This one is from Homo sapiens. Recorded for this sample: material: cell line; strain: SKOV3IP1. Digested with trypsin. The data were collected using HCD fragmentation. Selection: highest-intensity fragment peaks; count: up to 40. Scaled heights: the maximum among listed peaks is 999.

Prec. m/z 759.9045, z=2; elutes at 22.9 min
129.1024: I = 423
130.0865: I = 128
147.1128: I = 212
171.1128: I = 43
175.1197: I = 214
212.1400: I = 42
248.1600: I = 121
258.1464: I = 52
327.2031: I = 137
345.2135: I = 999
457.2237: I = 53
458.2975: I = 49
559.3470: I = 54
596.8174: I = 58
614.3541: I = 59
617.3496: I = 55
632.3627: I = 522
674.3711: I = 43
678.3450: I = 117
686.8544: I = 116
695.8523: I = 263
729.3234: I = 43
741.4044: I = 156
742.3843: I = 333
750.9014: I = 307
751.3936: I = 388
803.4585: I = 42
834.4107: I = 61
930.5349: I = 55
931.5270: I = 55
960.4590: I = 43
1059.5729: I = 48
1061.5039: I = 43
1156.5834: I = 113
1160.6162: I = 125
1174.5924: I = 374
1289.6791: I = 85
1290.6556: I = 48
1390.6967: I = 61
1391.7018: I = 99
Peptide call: KTETQEKN(+0.98)TLPTK (confidence 80%) / KTETQ(+0.98)EKNTLPTK (confidence 15%)
These differ only in where the modification sits.
Fragment annotation under the best match: [(129.1024, "y1-H2O"), (130.0865, "y1-NH3"), (147.1128, "y1"), (212.1400, "b2-H2O"), (248.1600, "y2"), (258.1464, "int EK"), (327.2031, "y3-H2O"), (345.2135, "y3"), (458.2975, "y4"), (559.3470, "y5"), (674.3711, "y6"), (678.3450, "b12-NH3^2"), (686.8544, "b12^2"), (695.8523, "y12^2"), (750.9014, "precursor-H2O^2"), (751.3936, "precursor-NH3^2"), (931.5270, "y8"), (960.4590, "b8"), (1059.5729, "y9"), (1061.5039, "b9"), (1156.5834, "b10-H2O"), (1160.6162, "y10"), (1174.5924, "b10"), (1289.6791, "y11"), (1390.6967, "y12"), (1391.7018, "y12+i")]